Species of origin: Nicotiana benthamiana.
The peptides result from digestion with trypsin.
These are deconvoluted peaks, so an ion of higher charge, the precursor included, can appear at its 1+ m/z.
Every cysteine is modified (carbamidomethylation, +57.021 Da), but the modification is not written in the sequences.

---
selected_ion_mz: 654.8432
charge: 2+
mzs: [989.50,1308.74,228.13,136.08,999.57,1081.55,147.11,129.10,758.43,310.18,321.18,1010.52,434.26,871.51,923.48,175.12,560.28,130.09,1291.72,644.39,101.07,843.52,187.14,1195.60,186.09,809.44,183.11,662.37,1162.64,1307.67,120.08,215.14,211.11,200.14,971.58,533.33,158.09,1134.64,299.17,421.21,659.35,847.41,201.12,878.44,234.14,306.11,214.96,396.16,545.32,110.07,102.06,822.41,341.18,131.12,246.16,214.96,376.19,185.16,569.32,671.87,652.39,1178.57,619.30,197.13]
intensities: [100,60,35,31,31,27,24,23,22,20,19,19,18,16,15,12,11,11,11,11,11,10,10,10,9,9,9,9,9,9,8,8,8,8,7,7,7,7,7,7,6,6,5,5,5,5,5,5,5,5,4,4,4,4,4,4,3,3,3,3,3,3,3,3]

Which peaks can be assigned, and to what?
[(147.11, "y(1) +K"), (234.14, "y(2) +S"), (321.18, "y(3) +S"), (434.26, "y(4) +I"), (533.33, "y(5) +V"), (662.37, "y(6) +E"), (809.44, "y(7) +F"), (923.48, "y(8) +N"), (1010.52, "y(9) +S"), (1081.55, "y(10) +A"), (1195.60, "y(11) +N"), (228.13, "b(2) +IN"), (299.17, "b(3) +A"), (129.10, "y(1)-H2O"), (130.09, "y(1)-NH3"), (1178.57, "y(11)-NH3"), (211.11, "b(2)-NH3"), (200.14, "a(2)"), (376.19, "internal FEV"), (102.06, "immonium E"), (120.08, "immonium F")]

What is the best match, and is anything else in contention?
INASNFEVISSK, probability 99%

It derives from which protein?
DNA topoisomerase (LOC104222967, A0A1U7VXW8, Nicotiana sylvestris), residues 606 to 617 (not unique: other genes encoding it, 1).

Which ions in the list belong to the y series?
y1, y2, y3, y4, y5, y6, y7, y8, y9, y10 and y11.

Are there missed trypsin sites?
Count: 0.

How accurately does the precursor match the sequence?
The error is -0.2 ppm, given a calculated m/z of 654.8433.